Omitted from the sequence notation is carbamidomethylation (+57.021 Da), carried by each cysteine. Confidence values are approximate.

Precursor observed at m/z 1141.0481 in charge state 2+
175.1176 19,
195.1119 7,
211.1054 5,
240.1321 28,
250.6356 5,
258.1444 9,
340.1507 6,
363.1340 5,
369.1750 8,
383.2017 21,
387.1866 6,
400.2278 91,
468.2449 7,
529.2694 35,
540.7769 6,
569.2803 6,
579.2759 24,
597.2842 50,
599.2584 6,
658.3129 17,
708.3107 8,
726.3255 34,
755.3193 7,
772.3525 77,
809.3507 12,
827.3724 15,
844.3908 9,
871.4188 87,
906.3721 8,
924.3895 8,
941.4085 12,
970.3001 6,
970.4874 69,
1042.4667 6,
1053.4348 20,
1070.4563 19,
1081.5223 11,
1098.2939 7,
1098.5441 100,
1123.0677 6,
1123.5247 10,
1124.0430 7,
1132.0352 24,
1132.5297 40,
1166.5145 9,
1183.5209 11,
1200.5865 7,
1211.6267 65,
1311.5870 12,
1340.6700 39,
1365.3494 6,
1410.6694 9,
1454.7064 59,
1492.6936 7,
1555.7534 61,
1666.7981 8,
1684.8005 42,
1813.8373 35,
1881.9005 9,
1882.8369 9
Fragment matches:
  175.12 y1 +R
  400.23 y3 +PQ
  529.27 y4 +E
  658.31 y5 +E
  772.35 y6 +N
  871.42 y7 +V
  970.49 y8 +V
  1098.54 y9 +Q
  1211.63 y10 +I
  1340.67 y11 +E
  1454.71 y12 +N
  1555.75 y13 +T
  1684.80 y14 +E
  1813.84 y15 +E
  211.11 b2 +[Gln->pyro-Glu]-QV
  340.15 b3 +E
  468.24 b4 +K
  597.28 b5 +E
  726.33 b6 +E
  827.37 b7 +T
  941.41 b8 +N
  1070.46 b9 +E
  1311.59 b11 +IQ
  1410.67 b12 +V
  383.20 y3-NH3
  755.32 y6-NH3
  1081.52 y9-NH3
  540.78 y9-H2O++
  1666.80 y14-H2O
  579.28 b5-H2O
  708.31 b6-H2O
  924.39 b8-NH3
  1053.43 b9-NH3
  1166.51 b10-NH3
  1492.69 b13-NH3
  1042.47 a9
  1132.04 p-H2O++
  1132.53 p-NH3++
  240.13 internal EK-H2O
  258.14 internal EK
  369.18 internal EKE-H2O
  387.19 internal EKE
Call: [Gln->pyro-Glu]-QVEKEETNEIQVVNEEPQR
Probability correct: 99%
Formula: C95H153N27O38
Calculated monoisotopic mass: 2280.0870 Da
Error: -2.3 ppm
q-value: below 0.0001
Source protein: Golgi membrane protein 1 (GOLM1, Q8NBJ4)
Residues: 249-267
Protein's organism: Homo sapiens
Observed mass: 2280.082 Da
Order not fixed by the main ion series: Q1-V2, P17-Q18

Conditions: The sample was prepared from Homo sapiens. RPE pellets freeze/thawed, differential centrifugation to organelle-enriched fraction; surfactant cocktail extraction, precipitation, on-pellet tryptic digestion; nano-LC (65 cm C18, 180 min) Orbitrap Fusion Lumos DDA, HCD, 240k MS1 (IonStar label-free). Recorded for this sample: material: retinal pigment epithelium, organelle-enriched fraction; clinical group: early AMD (Minnesota Grading System stage 2). Digestion enzyme: trypsin. MS used: Orbitrap Fusion Lumos.